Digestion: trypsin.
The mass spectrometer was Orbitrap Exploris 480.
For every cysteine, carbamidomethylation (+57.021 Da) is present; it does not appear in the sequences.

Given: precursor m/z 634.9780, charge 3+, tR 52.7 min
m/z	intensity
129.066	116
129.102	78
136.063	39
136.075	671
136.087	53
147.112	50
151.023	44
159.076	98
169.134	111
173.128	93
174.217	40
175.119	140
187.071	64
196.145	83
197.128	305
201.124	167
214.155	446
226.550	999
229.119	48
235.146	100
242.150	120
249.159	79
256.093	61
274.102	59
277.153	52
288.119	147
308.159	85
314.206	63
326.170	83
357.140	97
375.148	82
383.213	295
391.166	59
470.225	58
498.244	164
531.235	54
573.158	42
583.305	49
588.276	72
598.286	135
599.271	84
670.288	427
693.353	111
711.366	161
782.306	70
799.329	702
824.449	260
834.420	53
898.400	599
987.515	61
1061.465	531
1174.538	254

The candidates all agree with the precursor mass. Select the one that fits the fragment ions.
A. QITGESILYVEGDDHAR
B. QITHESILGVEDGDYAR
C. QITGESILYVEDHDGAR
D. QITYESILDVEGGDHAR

A

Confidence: 99%
Ions assigned: immonium Y (136.08) | internal-TG (159.08) | internal-SI-CO (173.13) | y1 (175.12) | internal-GE (187.07) | internal-SI (201.12) | a2 (214.16) | internal-VE (229.12) | b2 (242.15) | internal-LY-CO (249.16) | internal-GES-H2O (256.09) | internal-GES (274.10) | internal-LY (277.15) | internal-TGE (288.12) | internal-SIL (314.21) | b3-NH3 (326.17) | internal-TGES (375.15) | y3 (383.21) | y7-H2O++ (391.17) | y4 (498.24) | y9++ (531.24) | b6-H2O (598.29) | b6-NH3 (599.27) | y6 (670.29) | b7-H2O (711.37) | y7-NH3 (782.31) | y7 (799.33) | b8-H2O (824.45) | y8 (898.40) | b9-H2O (987.52) | y9 (1061.47) | y10 (1174.54)